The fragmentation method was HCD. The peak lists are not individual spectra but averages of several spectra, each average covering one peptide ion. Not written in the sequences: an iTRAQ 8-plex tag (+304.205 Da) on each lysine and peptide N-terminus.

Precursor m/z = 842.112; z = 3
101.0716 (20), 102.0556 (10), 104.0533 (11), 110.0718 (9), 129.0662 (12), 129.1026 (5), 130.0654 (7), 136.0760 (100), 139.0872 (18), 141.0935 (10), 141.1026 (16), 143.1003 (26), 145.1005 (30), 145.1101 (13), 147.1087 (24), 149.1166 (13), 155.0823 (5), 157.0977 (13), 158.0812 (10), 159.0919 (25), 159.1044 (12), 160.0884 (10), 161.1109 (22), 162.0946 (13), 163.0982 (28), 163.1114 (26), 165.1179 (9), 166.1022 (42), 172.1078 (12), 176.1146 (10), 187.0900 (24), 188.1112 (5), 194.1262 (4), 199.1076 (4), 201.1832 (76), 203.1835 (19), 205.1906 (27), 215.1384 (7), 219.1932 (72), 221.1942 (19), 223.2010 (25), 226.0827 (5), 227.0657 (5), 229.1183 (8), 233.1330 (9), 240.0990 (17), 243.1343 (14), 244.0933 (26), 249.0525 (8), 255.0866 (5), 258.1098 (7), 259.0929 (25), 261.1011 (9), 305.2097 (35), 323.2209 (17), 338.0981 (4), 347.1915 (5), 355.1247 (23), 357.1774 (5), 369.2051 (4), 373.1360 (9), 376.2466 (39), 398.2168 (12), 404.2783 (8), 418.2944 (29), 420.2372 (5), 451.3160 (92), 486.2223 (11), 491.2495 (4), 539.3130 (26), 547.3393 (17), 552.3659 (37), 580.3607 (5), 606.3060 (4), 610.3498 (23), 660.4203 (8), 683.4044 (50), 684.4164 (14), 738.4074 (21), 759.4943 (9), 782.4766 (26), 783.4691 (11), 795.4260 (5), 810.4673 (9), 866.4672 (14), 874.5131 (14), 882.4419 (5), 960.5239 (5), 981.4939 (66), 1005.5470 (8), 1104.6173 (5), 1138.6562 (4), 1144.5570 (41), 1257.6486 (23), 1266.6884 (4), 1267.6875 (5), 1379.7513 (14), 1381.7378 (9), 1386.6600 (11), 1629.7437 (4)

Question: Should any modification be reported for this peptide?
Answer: None.

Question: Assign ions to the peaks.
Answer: y1 = 451.3160 | y2 = 552.3659 | y3 = 683.4044 | y4 = 782.4766 | y7 = 1138.6562 | y8 = 1267.6875 | b1 = 376.2466 | b2 = 539.3130 | b3 = 610.3498 | b4 = 738.4074 | b5 = 795.4260 | b6 = 866.4672 | b7 = 981.4939 | b8 = 1144.5570 | b9 = 1257.6486 | int GAD = 244.0933 | int EQD-18 = 355.1247 | int QDL = 357.1774 | int EQD = 373.1360 | int LEQD = 486.2223 | immonium Q = 101.0716 | immonium E = 102.0556 | immonium M = 104.0533 | immonium Y = 136.0760 | intact tag = 305.2097 | y3 iso1 = 684.4164 | y4 iso1 = 783.4691

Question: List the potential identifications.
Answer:
1) AYAQGADYLEQDLVMTK - confident, 99%

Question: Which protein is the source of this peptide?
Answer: Glycerophosphodiester phosphodiesterase, periplasmic (glpQ, P09394), residues 54 to 70.

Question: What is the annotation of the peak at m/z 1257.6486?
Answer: What appears at m/z 1257.6486 is b9, namely the first 9 residues (AYAQGADYL), charge 1+.